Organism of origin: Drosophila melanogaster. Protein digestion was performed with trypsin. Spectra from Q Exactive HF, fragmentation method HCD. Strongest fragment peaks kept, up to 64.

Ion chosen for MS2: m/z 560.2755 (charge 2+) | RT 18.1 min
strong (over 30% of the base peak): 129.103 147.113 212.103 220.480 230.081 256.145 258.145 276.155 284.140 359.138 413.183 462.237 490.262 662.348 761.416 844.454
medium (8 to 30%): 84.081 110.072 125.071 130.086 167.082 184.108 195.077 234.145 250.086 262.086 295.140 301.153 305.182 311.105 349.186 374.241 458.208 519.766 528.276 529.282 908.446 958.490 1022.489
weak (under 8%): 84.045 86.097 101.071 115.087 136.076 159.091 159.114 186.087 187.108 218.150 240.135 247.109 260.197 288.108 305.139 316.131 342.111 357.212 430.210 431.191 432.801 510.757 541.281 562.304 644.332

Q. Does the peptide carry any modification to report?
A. The answer is yes: oxidation on M3.

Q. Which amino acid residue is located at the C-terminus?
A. K, that is, lysine.

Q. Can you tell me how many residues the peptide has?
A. The peptide is 11 residues long.

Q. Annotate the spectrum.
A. 147.113 = y_1 +K; 218.150 = y_2 +A; 305.182 = y_3 +S; 490.262 = y_5 +GQ; 662.348 = y_7 +TA; 761.416 = y_8 +V; 908.446 = y_9 +M[Oxidation]; 1022.489 = y_10 +N; 212.103 = b_2 +PN; 359.138 = b_3 +M[Oxidation]; 458.208 = b_4 +V; 129.103 = y_1-H2O; 130.086 = y_1-NH3; 644.332 = y_7-H2O; 844.454 = y_9-CH4SO; 958.490 = y_10-CH4SO; 195.077 = b_2-NH3; 295.140 = b_3-CH4SO; 342.111 = b_3-NH3; 184.108 = a_2; 430.210 = a_4; 528.276 = precursor-CH4SO++; 84.045 = Imm-Q-NH3; 84.081 = Imm-K-NH3; 101.071 = Imm-Q

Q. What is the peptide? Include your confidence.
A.
1) PNM[Oxidation]VTAGQSAK 0.99

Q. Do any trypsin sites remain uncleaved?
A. No missed sites.

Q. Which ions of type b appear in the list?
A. b2, b3 and b4.

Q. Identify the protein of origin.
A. Fructose-bisphosphate aldolase (Ald1, P07764), residues 231 to 241 (shared; other genes: 3).